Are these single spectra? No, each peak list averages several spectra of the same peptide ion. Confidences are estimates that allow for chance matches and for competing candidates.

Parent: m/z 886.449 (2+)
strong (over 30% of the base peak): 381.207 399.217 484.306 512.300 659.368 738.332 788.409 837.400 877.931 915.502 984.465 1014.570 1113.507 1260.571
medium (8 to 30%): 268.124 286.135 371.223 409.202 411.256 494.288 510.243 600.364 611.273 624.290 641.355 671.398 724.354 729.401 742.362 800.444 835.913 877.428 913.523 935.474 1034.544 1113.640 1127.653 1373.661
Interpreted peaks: y3 +DFK (409.202), y5 +NT (624.290), y6 +N (738.332), y7 +V (837.400), y8 +F (984.465), y9 +E (1113.507), y10 +F (1260.571), y11 +I (1373.661), y14++ +PSL (835.913), b3 +TPS (286.135), b4 +L (399.217), b5 +I (512.300), b6 +F (659.368), b7 +E (788.409), b8 +F (935.474), b9 +V (1034.544), b3-H2O (268.124), b4-H2O (381.207), b5-H2O (494.288), b6-H2O (641.355), a4 (371.223), a5 (484.306), prec-H2O++ (877.428), prec-NH3++ (877.931), internal PSLI (411.256)
Leading candidate: TPSLIFEFVNNTDFK
Match probability: 0.99
Chemical formula: C83H122N18O25

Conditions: Sample organism: Zea mays. The method of fragmentation was CID.